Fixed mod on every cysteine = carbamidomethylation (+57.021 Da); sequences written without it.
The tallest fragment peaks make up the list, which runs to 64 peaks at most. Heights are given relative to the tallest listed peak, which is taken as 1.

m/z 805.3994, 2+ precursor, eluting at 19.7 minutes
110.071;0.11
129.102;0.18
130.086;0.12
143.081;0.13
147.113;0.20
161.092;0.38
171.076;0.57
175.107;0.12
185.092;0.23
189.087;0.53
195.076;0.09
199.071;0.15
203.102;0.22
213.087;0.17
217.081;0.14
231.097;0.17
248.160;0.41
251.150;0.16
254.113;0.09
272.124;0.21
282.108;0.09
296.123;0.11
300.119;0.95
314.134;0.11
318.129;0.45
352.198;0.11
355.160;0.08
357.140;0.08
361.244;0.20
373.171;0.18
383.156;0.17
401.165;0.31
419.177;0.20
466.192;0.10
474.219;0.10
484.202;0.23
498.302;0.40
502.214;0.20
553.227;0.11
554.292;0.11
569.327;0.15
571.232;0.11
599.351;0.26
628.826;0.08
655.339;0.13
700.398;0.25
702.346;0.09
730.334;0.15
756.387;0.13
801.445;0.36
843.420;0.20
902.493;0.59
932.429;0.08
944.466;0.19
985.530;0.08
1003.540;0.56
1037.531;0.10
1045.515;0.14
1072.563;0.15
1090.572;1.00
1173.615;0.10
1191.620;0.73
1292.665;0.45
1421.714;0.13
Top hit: TSETTSTTTTTHITK
Chance of being right: 0.99
Modifications: none; Chemical formula: C65H112N18O29; Calculated monoisotopic mass: 1608.7843 Da; Error: -0.0 ppm; Bonds covered: 13 of 14; Order not shown by the fragments: T1-S2
Peak assignments: 110.071 immonium H | 129.102 y1-H2O+ | 130.086 y1-NH3+ | 147.113 y1+ | 161.092 a2+ | 171.076 b2-H2O+ | 175.107 TT-CO internal | 185.092 TT-H2O internal | 189.087 b2+ | 199.071 SE-H2O internal | 203.102 TT internal | 213.087 ET-H2O internal | 217.081 SE internal | 231.097 ET internal | 248.160 y2+ | 251.150 HI internal | 300.119 b3-H2O+ | 318.129 b3+ | 352.198 THI internal | 361.244 y3+ | 401.165 b4-H2O+ | 419.177 b4+ | 498.302 y4+ | 502.214 b5-H2O+ | 599.351 y5+ | 700.398 y6+ | 702.346 y13-H2O++ | 801.445 y7+ | 902.493 y8+ | 985.530 y9-H2O+ | 1003.540 y9+ | 1072.563 y10-H2O+ | 1090.572 y10+ | 1173.615 y11-H2O+ | 1191.620 y11+ | 1292.665 y12+ | 1421.714 y13+

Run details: This one is from Homo sapiens. Dissociation method: HCD.